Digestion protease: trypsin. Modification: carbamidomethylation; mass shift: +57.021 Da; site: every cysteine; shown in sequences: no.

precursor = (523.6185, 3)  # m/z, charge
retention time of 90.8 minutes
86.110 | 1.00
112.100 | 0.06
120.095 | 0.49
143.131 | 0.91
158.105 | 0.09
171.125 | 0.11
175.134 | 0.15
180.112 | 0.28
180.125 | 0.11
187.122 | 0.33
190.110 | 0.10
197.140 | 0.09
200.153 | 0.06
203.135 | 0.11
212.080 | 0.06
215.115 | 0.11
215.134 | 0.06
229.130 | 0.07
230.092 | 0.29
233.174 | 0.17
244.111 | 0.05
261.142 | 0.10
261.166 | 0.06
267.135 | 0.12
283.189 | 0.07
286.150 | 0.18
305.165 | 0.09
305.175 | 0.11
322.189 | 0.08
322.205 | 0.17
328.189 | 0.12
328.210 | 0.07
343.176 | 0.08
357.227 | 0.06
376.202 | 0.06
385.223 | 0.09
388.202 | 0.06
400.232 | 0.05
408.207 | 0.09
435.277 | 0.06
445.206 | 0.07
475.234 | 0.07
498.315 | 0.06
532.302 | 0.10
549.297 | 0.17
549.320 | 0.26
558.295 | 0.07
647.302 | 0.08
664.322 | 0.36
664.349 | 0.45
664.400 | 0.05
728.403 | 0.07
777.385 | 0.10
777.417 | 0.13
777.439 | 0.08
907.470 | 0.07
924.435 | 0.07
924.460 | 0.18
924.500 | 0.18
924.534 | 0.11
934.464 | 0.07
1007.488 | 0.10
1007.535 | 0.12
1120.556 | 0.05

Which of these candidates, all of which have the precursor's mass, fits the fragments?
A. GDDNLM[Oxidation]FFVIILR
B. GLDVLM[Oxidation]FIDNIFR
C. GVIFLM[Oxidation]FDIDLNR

Answer: B
How many b and y ions match? 0 for A, 8 for B and 0 for C.

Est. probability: 99%
Peak identities:
322.189 → y2
435.277 → y3
549.320 → y4
664.349 → y5
777.417 → y6
924.500 → y7
286.150 → b3
385.223 → b4
305.165 → y2-NH3
532.302 → y4-NH3
647.302 → y5-NH3
907.470 → y7-NH3
1007.535 → y8-CH4SO
728.403 → b7-CH4SO